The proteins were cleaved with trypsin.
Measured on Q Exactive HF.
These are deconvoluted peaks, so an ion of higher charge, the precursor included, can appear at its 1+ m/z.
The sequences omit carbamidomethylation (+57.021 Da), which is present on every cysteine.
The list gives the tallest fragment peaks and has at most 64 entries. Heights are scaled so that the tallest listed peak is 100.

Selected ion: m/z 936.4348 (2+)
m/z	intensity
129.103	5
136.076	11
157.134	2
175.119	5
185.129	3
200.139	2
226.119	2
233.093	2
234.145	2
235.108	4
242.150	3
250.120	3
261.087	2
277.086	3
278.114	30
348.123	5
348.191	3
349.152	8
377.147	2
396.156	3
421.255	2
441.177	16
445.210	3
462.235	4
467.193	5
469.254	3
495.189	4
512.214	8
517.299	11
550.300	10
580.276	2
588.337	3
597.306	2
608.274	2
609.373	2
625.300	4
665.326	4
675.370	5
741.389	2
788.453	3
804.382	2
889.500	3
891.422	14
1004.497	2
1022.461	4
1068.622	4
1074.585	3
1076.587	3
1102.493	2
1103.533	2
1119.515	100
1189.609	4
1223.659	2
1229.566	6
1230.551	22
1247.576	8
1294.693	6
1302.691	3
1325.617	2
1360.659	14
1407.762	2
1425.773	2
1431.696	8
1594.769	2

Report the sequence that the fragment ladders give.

The neutral mass is 1870.855 Da for the 2+ precursor at m/z 936.4348.

Here is the y series, read from the C-terminus and starting from water plus a proton (19.018):
y1 175.119: +156.101 = R
y3 421.255: +246.136 = a gap that may be F + V (this step gives no order)
y4 550.300: +129.045 = E
y5 665.326: +115.026 = D
y7 891.422: +226.096 = a gap that may be E + P (this step gives no order)
y8 1022.461: +131.039 = M
y9 1119.515: +97.054 = P
y10 1247.576: +128.061 = Q
y11 1360.659: +113.083 = L/I
y12 1431.696: +71.037 = A
y13 1594.769: +163.073 = Y
Interval from the last y ion to the full peptide (MH+): 277.09 = a gap that may be N + Y (this step gives no order)

Beginning at a proton (1.007), read the b ions from the N-terminus:
b2 278.114: +277.107 = a gap that may be N + Y (this step gives no order)
b3 441.177: +163.063 = Y
b4 512.214: +71.037 = A
b5 625.300: +113.086 = L/I

These steps get as far as <gap 277.107>YALQPM<gap 226.096>DE<gap 246.136>R, leaving the gaps open. Read L as L or I.

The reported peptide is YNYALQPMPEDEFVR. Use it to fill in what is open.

The gap of 277.107 is YN, calculated 277.106.
The gap of 226.096 is PE, calculated 226.095.
The gap of 246.136 is FV, calculated 246.137.
Peptide mass: 1870.856 Da (calculated).

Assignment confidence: firm, 99%
Assigned peaks:
136.076: immonium Y
157.134: int AL-CO
175.119: y1
185.129: int AL
226.119: int QP
235.108: int YA
242.150: int LQ
250.120: a2
261.087: b2-NH3
278.114: b2
348.191: int YAL
349.152: int NYA
421.255: y3
441.177: b3
462.235: int NYAL
495.189: b4-NH3
512.214: b4
550.300: y4
597.306: a5
608.274: b5-NH3
625.300: b5
665.326: y5
891.422: y7
1022.461: y8
1102.493: y9-NH3
1119.515: y9
1229.566: y10-H2O
1230.551: y10-NH3
1247.576: y10
1360.659: y11
1431.696: y12
1594.769: y13